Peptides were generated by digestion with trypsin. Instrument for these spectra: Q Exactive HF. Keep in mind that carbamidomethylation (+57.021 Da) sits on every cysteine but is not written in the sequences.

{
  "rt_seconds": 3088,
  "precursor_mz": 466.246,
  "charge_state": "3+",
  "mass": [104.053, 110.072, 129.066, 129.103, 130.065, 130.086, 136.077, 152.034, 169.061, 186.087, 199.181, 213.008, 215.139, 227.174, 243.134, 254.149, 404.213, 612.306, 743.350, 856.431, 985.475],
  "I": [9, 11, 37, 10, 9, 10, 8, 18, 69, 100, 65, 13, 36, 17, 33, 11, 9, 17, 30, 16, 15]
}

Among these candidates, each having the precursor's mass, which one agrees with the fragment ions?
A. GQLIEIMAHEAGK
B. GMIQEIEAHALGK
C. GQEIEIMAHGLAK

The peptide is GQLIEIMAHEAGK (A). b and y ions with a match: 6 for A, 0 for B and 1 for C.

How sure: 99%
What each peak is:
b(2) 186.087
b(2)-NH3 169.061
int. LI-CO 199.181
int. AG 129.066
int. IE-CO 215.139
int. IE 243.134
y(7) 743.350
int. LI 227.174
y(6) 612.306
y(8) 856.431
y(9) 985.475
imm H 110.072
y(1)-H2O 129.103
y(1)-NH3 130.086
y(4) 404.213
imm M 104.053